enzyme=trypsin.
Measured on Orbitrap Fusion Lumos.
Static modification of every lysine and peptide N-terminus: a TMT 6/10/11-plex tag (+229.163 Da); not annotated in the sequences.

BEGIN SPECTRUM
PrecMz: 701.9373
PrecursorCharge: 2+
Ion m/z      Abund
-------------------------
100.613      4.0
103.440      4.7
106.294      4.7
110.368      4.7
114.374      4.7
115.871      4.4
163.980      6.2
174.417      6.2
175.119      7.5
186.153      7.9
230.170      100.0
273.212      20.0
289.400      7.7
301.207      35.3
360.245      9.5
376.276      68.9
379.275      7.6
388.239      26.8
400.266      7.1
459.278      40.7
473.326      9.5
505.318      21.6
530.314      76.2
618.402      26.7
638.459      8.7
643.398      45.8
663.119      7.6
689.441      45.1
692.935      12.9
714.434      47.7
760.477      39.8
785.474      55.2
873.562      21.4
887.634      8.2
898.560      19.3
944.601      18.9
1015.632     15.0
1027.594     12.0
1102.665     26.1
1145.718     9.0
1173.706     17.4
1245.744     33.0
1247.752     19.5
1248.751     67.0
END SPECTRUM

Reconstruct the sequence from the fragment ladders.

For precursor m/z 701.9373 and charge 2+: neutral mass 1401.860 Da.

Reading the y ions from the C-terminus, with water plus a proton (19.018) as the start:
y1 376.276: +357.258 = K(+229.16)
y2 505.318: +129.042 = E
y3 618.402: +113.084 = L/I
y4 689.441: +71.039 = A
y5 760.477: +71.036 = A
y6 873.562: +113.085 = L/I
y7 944.601: +71.039 = A
y8 1015.632: +71.031 = A
y9 1102.665: +87.033 = S
Delta mass, final y ion to intact peptide (MH+): 300.20 = A with the terminal +229.16

b series (read from the N-terminus; start 1.007, a proton):
b1 301.207: +300.200 = A with the terminal +229.16
b2 388.239: +87.032 = S
b3 459.278: +71.039 = A
b4 530.314: +71.036 = A
b5 643.398: +113.084 = L/I
b6 714.434: +71.036 = A
b7 785.474: +71.040 = A
b8 898.560: +113.086 = L/I
b9 1027.594: +129.034 = E
Going from the last b ion to the whole peptide (MH+ minus water): 357.26 = K(+229.16)

The match is the peptide ASAALAALEK. Its calculated mass is 1401.860 Da. Note that the steps do not separate L from I.

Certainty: 99%
Labelled peaks: y1 376.28; y2 505.32; y3 618.40; y4 689.44; y5 760.48; y6 873.56; y7 944.60; y8 1015.63; y9 1102.67; b1 301.21; b2 388.24; b3 459.28; b4 530.31; b5 643.40; b6 714.43; b7 785.47; b8 898.56; b9 1027.59; a1 273.21; a2 360.25; p-H2O 2+ 692.94; tag ion 230.17